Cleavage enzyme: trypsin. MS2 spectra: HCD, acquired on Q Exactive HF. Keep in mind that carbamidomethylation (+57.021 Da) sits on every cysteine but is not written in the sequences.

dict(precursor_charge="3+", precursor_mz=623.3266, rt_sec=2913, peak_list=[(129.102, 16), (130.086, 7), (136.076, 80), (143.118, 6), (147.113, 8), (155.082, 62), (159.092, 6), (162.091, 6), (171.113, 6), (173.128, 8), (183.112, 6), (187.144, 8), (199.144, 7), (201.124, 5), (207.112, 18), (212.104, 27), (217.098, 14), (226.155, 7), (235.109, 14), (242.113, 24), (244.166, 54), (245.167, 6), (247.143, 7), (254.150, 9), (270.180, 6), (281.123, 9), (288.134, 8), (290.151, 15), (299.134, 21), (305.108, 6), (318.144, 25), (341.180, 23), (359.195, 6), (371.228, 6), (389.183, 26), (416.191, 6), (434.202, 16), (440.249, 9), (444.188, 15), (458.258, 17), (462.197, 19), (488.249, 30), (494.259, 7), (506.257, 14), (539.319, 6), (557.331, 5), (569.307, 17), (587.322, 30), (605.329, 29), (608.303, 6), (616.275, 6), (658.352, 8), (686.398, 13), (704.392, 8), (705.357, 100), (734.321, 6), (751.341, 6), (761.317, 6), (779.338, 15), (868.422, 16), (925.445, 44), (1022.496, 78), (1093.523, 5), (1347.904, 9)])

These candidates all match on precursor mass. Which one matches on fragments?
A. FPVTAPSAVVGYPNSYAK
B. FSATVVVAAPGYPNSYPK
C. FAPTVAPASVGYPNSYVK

B, which is FSATVVVAAPGYPNSYPK. b and y ions with a match: 1 for A, 13 for B and 2 for C.

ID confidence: confident
Explained peaks:
129.102 → y1-H2O
130.086 → y1-NH3
136.076 → imm Y
143.118 → internal VA-CO
147.113 → y1
155.082 → internal PG
171.113 → internal VA
173.128 → internal TV-CO
183.112 → internal TV-H2O
199.144 → internal VV
201.124 → internal TV
207.112 → a2
212.104 → internal PN
217.098 → b2-H2O
226.155 → y2-H2O
235.109 → b2
244.166 → y2
270.180 → internal VVA
281.123 → internal PNS-H2O
288.134 → b3-H2O
299.134 → internal PNS
318.144 → internal PGY
359.195 → internal SATV
371.228 → internal ATVV
389.183 → b4-H2O
462.197 → internal YPNS
488.249 → b5-H2O
494.259 → y4
506.257 → b5
587.322 → b6-H2O
605.329 → b6
608.303 → y5
616.275 → internal PGYPNS
686.398 → b7-H2O
704.392 → b7
705.357 → y6
868.422 → y7
925.445 → y8
1022.496 → y9
1093.523 → y10